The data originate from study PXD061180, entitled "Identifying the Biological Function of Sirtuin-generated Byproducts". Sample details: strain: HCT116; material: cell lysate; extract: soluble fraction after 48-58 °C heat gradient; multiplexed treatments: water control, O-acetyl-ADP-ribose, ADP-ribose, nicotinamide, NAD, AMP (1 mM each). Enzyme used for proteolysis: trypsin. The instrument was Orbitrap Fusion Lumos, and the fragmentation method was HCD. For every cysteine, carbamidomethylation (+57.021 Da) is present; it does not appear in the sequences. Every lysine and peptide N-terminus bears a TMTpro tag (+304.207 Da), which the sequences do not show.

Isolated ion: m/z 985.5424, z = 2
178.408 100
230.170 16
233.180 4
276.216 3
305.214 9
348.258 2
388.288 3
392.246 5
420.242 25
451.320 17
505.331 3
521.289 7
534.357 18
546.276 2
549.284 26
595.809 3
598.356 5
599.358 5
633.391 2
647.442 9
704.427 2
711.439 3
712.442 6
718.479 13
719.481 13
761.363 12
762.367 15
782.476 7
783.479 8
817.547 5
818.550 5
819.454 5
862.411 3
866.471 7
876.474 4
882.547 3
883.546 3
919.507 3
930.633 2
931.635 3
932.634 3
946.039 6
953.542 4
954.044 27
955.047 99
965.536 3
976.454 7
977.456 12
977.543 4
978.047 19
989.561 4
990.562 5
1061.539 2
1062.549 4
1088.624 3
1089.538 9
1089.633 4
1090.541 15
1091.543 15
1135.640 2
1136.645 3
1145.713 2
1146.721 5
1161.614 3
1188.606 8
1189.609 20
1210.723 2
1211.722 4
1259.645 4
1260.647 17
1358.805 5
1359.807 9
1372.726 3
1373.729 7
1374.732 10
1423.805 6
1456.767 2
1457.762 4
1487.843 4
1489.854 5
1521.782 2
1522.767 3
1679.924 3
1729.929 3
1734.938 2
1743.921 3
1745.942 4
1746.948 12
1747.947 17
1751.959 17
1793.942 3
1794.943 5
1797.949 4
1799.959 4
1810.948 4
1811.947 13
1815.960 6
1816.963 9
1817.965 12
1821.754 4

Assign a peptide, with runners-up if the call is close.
{"DEPDTNLVALM(+15.99)K": "very high"}

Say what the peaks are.
m/z 305.21: cleaved tag
m/z 392.25: a1
m/z 420.24: b1
m/z 451.32: y1
m/z 521.29: a2
m/z 534.36: y2-CH4SO
m/z 549.28: b2
m/z 598.36: y2
m/z 647.44: y3-CH4SO
m/z 711.44: y3
m/z 718.48: y4-CH4SO
m/z 761.36: b4
m/z 782.48: y4
m/z 817.55: y5-CH4SO
m/z 862.41: b5
m/z 930.63: y6-CH4SO
m/z 953.54: precursor-CH4SO^2
m/z 976.45: b6
m/z 1061.54: a7
m/z 1089.54: b7
m/z 1188.61: b8
m/z 1259.65: b9
m/z 1372.73: b10

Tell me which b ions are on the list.
b1, b2, b4, b5, b6, b7, b8, b9 and b10.

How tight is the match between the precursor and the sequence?
From the calculated m/z, 985.5416, an error of +0.8 ppm follows.

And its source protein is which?
Activator of 90 kDa heat shock protein ATPase homolog 1 (AHSA1, O95433), residues 126 to 137.

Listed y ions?
y1, y2, y3 and y4.